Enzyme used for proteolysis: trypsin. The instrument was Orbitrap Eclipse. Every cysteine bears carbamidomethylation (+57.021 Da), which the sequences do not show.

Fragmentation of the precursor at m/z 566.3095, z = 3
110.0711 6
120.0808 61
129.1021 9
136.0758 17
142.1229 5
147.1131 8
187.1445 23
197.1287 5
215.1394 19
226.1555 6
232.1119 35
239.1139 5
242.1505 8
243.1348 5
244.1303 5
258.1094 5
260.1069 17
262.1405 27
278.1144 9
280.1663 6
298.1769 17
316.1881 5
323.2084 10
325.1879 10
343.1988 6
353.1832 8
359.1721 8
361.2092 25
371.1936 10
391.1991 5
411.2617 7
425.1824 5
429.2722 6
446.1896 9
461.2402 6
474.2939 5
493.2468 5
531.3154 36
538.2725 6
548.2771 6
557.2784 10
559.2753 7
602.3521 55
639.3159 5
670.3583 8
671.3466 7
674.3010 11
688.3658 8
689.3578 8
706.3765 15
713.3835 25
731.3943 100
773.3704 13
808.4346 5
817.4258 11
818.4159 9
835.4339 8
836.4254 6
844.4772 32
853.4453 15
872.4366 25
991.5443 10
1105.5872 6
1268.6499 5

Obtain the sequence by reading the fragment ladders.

Taking the precursor at m/z 566.3095 with its charge of 3+, we get a neutral mass of 1695.907 Da.

From a start of water plus a proton (19.018), the y ions read from the C-terminal end:
y1 147.1131: +128.0953 = K
y2 262.1405: +115.0274 = D
y3 361.2092: +99.0687 = V
y4 474.2939: +113.0847 = L/I
y5 531.3154: +57.0215 = G
y6 602.3521: +71.0367 = A
y7 731.3943: +129.0422 = E
y8 844.4772: +113.0829 = L/I
y9 991.5443: +147.0671 = F
y10 1105.5872: +114.0429 = N
y11 1268.6499: +163.0627 = Y
Gap between the last y ion and the whole peptide (MH+): 428.26 = unidentified residues

Beginning at a proton (1.007), read the b ions from the N-terminus:
b2 215.1394: +214.1321 = possibly L/I + T
b3 316.1881: +101.0487 = T
b4 429.2722: +113.0841 = L/I
b6 706.3765: +277.1043 = possibly N + Y
b7 853.4453: +147.0688 = F

Together the steps give [gap 214.1321]TLYNFLEAGLVDK, with each open stretch written as its mass. Each L may be isoleucine.

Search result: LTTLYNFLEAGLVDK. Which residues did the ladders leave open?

The gap of 214.1321 is LT, calculated 214.132.
The whole peptide comes to 1695.908 Da, against 1695.907 measured.

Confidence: firm
Ion assignments:
120.0808 → F immonium
129.1021 → y1-H2O
136.0758 → Y immonium
147.1131 → y1
187.1445 → a2
197.1287 → b2-H2O
215.1394 → b2
242.1505 → int(AGL)
243.1348 → int(LE)
244.1303 → y2-H2O
258.1094 → int(EAG)
262.1405 → y2
278.1144 → int(YN)
298.1769 → b3-H2O
316.1881 → b3
343.1988 → y3-H2O
361.2092 → y3
371.1936 → int(LEAG)
391.1991 → int(LYN)
411.2617 → b4-H2O
425.1824 → int(YNF)
429.2722 → b4
461.2402 → int(FLEA)
474.2939 → y4
531.3154 → y5
602.3521 → y6
688.3658 → b6-H2O
689.3578 → b6-NH3
706.3765 → b6
713.3835 → y7-H2O
731.3943 → y7
835.4339 → b7-H2O
836.4254 → b7-NH3
844.4772 → y8
853.4453 → b7
991.5443 → y9
1105.5872 → y10
1268.6499 → y11